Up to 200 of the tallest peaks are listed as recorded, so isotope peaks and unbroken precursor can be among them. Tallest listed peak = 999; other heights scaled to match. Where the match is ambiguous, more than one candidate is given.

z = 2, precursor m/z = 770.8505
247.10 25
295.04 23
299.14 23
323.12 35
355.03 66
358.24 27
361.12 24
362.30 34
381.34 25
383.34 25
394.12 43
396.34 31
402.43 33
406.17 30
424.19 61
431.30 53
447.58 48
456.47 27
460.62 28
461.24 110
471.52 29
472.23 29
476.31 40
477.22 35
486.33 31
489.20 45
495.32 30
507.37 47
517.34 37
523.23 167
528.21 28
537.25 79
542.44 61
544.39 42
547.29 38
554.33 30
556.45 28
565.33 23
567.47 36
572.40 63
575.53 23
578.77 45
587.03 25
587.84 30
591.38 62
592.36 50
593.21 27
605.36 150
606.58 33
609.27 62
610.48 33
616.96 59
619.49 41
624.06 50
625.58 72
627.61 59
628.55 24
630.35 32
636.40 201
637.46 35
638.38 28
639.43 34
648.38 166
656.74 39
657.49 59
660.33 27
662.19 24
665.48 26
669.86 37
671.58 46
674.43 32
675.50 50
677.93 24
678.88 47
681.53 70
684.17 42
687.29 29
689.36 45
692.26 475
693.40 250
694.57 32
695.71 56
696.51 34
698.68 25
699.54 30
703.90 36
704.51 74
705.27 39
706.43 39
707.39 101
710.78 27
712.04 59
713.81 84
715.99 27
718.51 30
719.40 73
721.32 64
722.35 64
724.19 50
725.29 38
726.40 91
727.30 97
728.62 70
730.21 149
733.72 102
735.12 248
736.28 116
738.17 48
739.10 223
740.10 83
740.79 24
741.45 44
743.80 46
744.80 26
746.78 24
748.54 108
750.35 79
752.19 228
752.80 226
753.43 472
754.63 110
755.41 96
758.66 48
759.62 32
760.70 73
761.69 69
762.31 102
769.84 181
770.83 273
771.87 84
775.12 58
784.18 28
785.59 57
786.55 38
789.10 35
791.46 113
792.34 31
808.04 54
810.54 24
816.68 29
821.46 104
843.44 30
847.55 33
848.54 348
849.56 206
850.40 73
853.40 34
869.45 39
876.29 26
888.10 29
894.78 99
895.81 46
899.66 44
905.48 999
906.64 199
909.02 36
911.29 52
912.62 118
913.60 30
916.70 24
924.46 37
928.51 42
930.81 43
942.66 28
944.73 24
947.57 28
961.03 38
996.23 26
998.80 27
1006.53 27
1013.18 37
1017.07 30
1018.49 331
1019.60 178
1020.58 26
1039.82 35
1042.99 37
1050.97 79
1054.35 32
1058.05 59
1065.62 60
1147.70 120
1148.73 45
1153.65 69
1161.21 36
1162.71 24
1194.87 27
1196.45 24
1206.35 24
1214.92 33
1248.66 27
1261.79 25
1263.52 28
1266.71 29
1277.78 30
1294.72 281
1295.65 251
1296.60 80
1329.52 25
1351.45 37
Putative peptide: VM(ox)FEIGGVSEDDAR
Chance of being right: 99%
PTMs: oxidation on M2
Elemental formula: C64H101N17O25S
Monoisotopic mass: 1539.6875 Da
Explained intensity: 33%
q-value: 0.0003
Observed mass: 1539.686 Da
Order not shown by the fragments: V1-M2, A13-R14
Labelled peaks:
m/z 476.31: y4
m/z 495.32: a4
m/z 523.23: b4
m/z 605.36: y5
m/z 636.40: b5
m/z 637.46: b5 M+1
m/z 692.26: y6
m/z 693.40: b6
m/z 694.57: b6 M+1
m/z 750.35: b7
m/z 791.46: y7
m/z 792.34: y7 M+1
m/z 848.54: y8
m/z 849.56: b8
m/z 850.40: b8 M+1
m/z 905.48: y9
m/z 906.64: y9 M+1
m/z 1018.49: y10
m/z 1019.60: y10 M+1
m/z 1065.62: b10
m/z 1147.70: y11
m/z 1148.73: y11 M+1
m/z 1294.72: y12
m/z 1295.65: b12
m/z 1296.60: b12 M+1

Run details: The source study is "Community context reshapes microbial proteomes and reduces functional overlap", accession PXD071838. Seven gut bacterial species were grown in YCFA medium with wheat straw fiber or fructose as single cultures, pairwise cultures and four-member consortia to test how community partners reshape each species' proteome. Cell pellets and culture supernatants were profiled by GeLC-MS/MS or fractionated shotgun proteomics. Peptides were generated by digestion with trypsin. Fragmentation was carried out by CID. The fragment scans are low resolution (about ±0.5 m/z).